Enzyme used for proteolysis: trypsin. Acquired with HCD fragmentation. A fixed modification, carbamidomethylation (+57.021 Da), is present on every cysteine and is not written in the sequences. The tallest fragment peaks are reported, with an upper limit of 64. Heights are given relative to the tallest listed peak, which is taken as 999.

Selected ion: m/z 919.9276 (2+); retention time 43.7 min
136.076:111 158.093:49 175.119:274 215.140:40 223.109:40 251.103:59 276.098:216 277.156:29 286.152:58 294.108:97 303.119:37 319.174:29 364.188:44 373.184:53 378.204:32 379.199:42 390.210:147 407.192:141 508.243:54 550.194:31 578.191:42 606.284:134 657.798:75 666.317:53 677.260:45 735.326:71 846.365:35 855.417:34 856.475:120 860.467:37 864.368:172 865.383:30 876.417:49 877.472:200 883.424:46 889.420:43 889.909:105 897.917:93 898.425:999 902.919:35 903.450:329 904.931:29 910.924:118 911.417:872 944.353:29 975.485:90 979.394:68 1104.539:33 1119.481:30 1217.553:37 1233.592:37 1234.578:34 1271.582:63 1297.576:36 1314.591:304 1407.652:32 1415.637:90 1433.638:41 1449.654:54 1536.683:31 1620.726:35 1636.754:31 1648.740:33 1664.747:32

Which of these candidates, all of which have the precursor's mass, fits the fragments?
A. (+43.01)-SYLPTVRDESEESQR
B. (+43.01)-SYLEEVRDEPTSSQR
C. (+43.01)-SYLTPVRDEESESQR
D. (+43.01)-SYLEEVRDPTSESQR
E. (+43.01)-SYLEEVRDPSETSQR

The answer is C. Matching b and y ions: 14 for A, 7 for B, 18 for C, 9 for D and 7 for E.

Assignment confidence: almost certain, 99%
Fragment matches:
p-17^2	911.417
y11-17	1314.591
y1	175.119
b2-18	276.098
y7	864.368
y3	390.210
b3	407.192
y5	606.284
p-18^2	910.924
imm. Y	136.076
b2	294.108
y12-17	1415.637
b8	975.485
y11-17^2	657.798
y6	735.326
y8	979.394
y2-17	286.152
b12	1449.654
b4	508.243
y11^2	666.317
y3-17	373.184
y1-17	158.093
a3	379.199
internal LT	215.140
b10	1233.592
y10-17	1217.553
b7	860.467
y7-18	846.365
y10	1234.578
b9	1104.539
b14	1664.747
internal YLT	378.204
a14	1636.754
b13	1536.683
internal YL	277.156